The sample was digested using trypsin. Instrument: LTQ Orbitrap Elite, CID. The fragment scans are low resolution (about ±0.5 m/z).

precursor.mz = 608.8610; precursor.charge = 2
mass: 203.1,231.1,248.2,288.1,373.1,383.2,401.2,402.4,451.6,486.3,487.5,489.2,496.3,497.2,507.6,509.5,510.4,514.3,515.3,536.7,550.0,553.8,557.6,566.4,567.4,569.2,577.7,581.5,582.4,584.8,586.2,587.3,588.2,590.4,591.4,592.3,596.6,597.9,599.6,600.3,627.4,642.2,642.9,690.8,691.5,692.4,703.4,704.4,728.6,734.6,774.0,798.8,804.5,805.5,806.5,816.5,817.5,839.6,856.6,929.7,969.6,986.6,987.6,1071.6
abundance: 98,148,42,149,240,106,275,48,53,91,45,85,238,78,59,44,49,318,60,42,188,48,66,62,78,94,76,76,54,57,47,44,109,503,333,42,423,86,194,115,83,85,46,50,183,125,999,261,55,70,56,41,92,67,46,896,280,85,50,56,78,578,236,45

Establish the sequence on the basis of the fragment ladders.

With a charge of 2+, the precursor at m/z 608.8610 amounts to 1215.707 Da as a neutral molecule.

Reading from the C-terminal end, the y series starts at water plus a proton (19.018):
y2 248.2: +229.2 = a gap that may be D + N, or K/Q + T (this step gives no order)
y4 489.2: +241.0 = a gap that may be K/Q + L/I (this step gives no order)
y5 590.4: +101.2 = T
y6 703.4: +113.0 = L/I
y7 816.5: +113.1 = L/I
y8 929.7: +113.2 = L/I
y9 986.6: +56.9 = G
Remaining mass between the last y ion and MH+: 230.1 = a gap that may be D + D, or E + T, or M + V (this step gives no order)

Take a proton (1.007) as the start and read the b series from the N-terminus:
b2 231.1: +230.1 = a gap that may be D + D, or E + T, or M + V (this step gives no order)
b3 288.1: +57.0 = G
b4 401.2: +113.1 = L/I
b5 514.3: +113.1 = L/I
b6 627.4: +113.1 = L/I
b8 856.6: +229.2 = a gap that may be D + N, or K/Q + T (this step gives no order)
Subtract the last b ion from the whole peptide (MH+, less water): 342.1 = a gap that may be R + W (this step gives no order)

Joining the ladders at b 856.6 and y 489.2: 128.1 = K/Q
Joining the ladders at b 856.6 and y 248.2: 112.9 = L/I

Partial sequence: [gap 230.1]GLLLT(K/Q)L[gap 229.2]. Leu and Ile weigh the same, so both are written L.

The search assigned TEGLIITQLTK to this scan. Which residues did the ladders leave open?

TE weighs 230.090, for the gap of 230.1.
TK weighs 229.143, for the gap of 229.2.
Total: 1215.707 Da calculated, 1215.707 Da from the precursor.

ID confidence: 99%
Annotated peaks:
  248.2 y2+
  489.2 y4+
  590.4 y5+
  703.4 y6+
  816.5 y7+
  929.7 y8+
  986.6 y9+
  231.1 b2+
  288.1 b3+
  401.2 b4+
  514.3 b5+
  627.4 b6+
  856.6 b8+
  383.2 b4-H2O+
  496.3 b5-H2O+
  203.1 a2+
  373.1 a4+
  486.3 a5+
  402.4 b4+ M+1
  497.2 b5-H2O+ M+1
  515.3 b5+ M+1
  704.4 y6+ M+1
  817.5 y7+ M+1
  987.6 y9+ M+1